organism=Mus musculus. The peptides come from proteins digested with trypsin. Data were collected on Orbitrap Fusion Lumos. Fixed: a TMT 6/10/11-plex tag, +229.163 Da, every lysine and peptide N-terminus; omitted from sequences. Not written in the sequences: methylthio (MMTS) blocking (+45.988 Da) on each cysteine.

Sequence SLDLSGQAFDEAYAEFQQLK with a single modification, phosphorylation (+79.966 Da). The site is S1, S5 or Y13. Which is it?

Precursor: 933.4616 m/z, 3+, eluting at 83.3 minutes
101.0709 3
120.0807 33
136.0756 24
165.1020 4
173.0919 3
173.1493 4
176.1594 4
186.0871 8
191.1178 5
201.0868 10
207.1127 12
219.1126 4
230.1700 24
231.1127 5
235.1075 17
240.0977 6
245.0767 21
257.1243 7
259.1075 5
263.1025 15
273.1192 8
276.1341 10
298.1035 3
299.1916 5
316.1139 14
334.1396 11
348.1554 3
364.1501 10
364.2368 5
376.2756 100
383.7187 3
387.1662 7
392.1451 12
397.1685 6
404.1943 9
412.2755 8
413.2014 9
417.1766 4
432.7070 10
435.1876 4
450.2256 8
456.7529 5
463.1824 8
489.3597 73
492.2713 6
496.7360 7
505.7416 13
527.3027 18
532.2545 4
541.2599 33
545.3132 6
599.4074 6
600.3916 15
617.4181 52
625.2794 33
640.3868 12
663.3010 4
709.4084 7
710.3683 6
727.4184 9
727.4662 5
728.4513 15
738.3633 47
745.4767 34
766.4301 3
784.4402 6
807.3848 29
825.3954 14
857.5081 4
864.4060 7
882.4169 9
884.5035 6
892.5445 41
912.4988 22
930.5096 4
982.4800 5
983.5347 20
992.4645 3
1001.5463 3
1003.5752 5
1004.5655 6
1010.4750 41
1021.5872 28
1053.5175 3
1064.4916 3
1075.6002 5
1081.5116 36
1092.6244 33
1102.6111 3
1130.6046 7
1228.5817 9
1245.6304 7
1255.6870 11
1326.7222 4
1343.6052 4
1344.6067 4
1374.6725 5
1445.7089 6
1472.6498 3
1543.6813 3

Position of the modification: S1. Written out: S(ph)LDLSGQAFDEAYAEFQQLK. There is a fit between b(1)+ at 397.1685, b(3)+ at 625.2794 and b(4)+ at 738.3633 and S1, and none between b(1)+ at 397.1685, b(3)+ at 625.2794 and b(4)+ at 738.3633 and S5. The modification must be on S1, not on Y13, to fit b(4)+ at 738.3633, b(7)+ at 1010.4750 and b(8)+ at 1081.5116.

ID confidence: almost certain, 99%
Peak assignments:
imm Q: 101.0709
imm F: 120.0807
imm Y: 136.0756
internal EA-CO: 173.0919
internal GQ: 186.0871
internal AF-CO: 191.1178
internal EA: 201.0868
internal AY-CO: 207.1127
internal AF: 219.1126
cleaved tag: 230.1700
internal AY: 235.1075
internal DE: 245.0767
internal QQ: 257.1243
internal FD: 263.1025
internal SGQ: 273.1192
internal FQ: 276.1341
internal DEA-H2O: 298.1035
internal DEA: 316.1139
internal AFD: 334.1396
internal AEF: 348.1554
internal EAY: 364.1501
y(1)+: 376.2756
internal FDE: 392.1451
b(1)+: 397.1685
internal FQQ: 404.1943
b(2)-H3PO4+: 412.2755
internal EAYA: 435.1876
internal AFDE: 463.1824
y(2)+: 489.3597
b(3)-H3PO4+: 527.3027
y(3)-H2O+: 599.4074
y(3)-NH3+: 600.3916
y(3)+: 617.4181
b(3)+: 625.2794
b(4)-H3PO4+: 640.3868
a(4)+: 710.3683
b(5)-H3PO4+: 727.4184
y(4)-H2O+: 727.4662
y(4)-NH3+: 728.4513
b(4)+: 738.3633
y(4)+: 745.4767
b(6)-H3PO4+: 784.4402
b(5)-H2O+: 807.3848
b(5)+: 825.3954
b(6)-H2O+: 864.4060
b(6)+: 882.4169
y(5)+: 892.5445
b(7)-H3PO4+: 912.4988
a(7)+: 982.4800
b(8)-H3PO4+: 983.5347
b(7)-H2O+: 992.4645
y(6)-H2O+: 1003.5752
y(6)-NH3+: 1004.5655
b(7)+: 1010.4750
y(6)+: 1021.5872
a(8)+: 1053.5175
b(8)-NH3+: 1064.4916
y(7)-NH3+: 1075.6002
b(8)+: 1081.5116
y(7)+: 1092.6244
b(9)-H3PO4+: 1130.6046
b(9)+: 1228.5817
b(10)-H3PO4+: 1245.6304
y(8)+: 1255.6870
y(9)+: 1326.7222
b(10)+: 1343.6052
b(10)+ isotope: 1344.6067
b(11)-H3PO4+: 1374.6725
b(12)-H3PO4+: 1445.7089
b(11)+: 1472.6498
b(12)+: 1543.6813